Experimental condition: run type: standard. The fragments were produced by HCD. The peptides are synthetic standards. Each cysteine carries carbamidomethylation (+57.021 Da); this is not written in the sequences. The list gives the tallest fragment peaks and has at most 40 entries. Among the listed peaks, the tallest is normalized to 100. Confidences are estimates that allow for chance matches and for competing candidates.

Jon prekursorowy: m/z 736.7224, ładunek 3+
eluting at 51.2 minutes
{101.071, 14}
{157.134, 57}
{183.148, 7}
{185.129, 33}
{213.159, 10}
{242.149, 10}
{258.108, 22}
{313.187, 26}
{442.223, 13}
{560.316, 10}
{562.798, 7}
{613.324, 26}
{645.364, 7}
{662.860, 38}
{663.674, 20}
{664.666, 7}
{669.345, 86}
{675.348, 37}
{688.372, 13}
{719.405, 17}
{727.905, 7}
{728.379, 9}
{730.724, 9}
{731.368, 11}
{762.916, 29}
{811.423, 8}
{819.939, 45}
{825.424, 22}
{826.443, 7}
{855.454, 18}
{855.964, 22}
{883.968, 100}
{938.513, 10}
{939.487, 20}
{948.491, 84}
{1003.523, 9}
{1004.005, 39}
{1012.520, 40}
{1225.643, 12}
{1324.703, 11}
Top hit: AIQEGANSIVTWLHQAAAATR (0.99)
Mods: none
Calculated mass: 2207.1447 Da
Error: +0.3 ppm
Cleavages seen: 14 of 20
Observed mass: 2207.145 Da
Residues the ladder does not order: A1-I2, A16-R21
Fragment ions:
ion	m/z
immonium Q	101.071
a(2)	157.134
b(2)	185.129
int IV	213.159
int IQ	242.149
int QE	258.108
b(3)	313.187
b(4)	442.223
y(6)	560.316
y(10)²⁺	562.798
y(11)²⁺	613.324
y(12)²⁺	662.860
y(19)³⁺	675.348
y(7)	688.372
y(13)²⁺	719.405
parent-H2O³⁺	730.724
y(14)²⁺	762.916
y(15)-NH3²⁺	811.423
y(15)²⁺	819.939
y(8)	825.424
y(16)²⁺	855.454
y(17)²⁺	883.968
y(9)	938.513
y(18)-H2O²⁺	939.487
y(18)²⁺	948.491
y(19)-H2O²⁺	1003.523
y(19)-NH3²⁺	1004.005
y(19)²⁺	1012.520
y(11)	1225.643
y(12)	1324.703